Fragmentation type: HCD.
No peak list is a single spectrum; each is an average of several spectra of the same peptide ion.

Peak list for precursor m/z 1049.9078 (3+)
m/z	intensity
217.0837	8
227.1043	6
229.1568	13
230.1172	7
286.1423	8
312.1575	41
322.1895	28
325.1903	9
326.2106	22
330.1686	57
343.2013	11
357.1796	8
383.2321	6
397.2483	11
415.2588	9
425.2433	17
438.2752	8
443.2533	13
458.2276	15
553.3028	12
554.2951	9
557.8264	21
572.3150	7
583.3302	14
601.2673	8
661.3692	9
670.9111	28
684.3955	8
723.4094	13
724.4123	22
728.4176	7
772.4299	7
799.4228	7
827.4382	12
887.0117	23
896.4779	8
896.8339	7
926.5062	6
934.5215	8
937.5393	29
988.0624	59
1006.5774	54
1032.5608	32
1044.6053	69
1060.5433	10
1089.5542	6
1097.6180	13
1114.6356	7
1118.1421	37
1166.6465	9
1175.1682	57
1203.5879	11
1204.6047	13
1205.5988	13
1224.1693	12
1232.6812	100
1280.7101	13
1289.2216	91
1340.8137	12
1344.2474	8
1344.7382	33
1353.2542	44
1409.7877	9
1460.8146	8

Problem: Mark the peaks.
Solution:
217.0837	int DT
312.1575	b3-H2O
322.1895	y2
325.1903	int TLQ-H2O
330.1686	b3
343.2013	int TLQ
357.1796	int QLD
415.2588	a4
425.2433	b4-H2O
443.2533	b4
458.2276	int DTLQ
553.3028	b5-H2O
554.2951	b5-NH3
557.8264	y9++
661.3692	y5
670.9111	y11++
684.3955	b6
728.4176	y12++
799.4228	b7
887.0117	y15++
937.5393	y16++
988.0624	y17++
1044.6053	y18++
1060.5433	b9
1097.6180	y9-NH3
1114.6356	y9
1118.1421	y19++
1166.6465	y20-NH3++
1175.1682	y20++
1224.1693	y21-NH3++
1232.6812	y21++
1280.7101	y22-NH3++
1289.2216	y22++
1340.8137	y11
1344.2474	y23-H2O++
1344.7382	y23-NH3++
1353.2542	y23++
1409.7877	y24++

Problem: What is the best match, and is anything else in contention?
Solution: IDTLQLDNFLTTGFLDIIPLSRPLEFR
Match probability: 0.99

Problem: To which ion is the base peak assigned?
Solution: m/z 1232.6812, ion y21++, the last 21 residues (DNFLTTGFLDIIPLSRPLEFR), charge 2+.

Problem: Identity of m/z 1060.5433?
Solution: Ion b9 is the peak at m/z 1060.5433: the first 9 residues (IDTLQLDNF), charge 1+.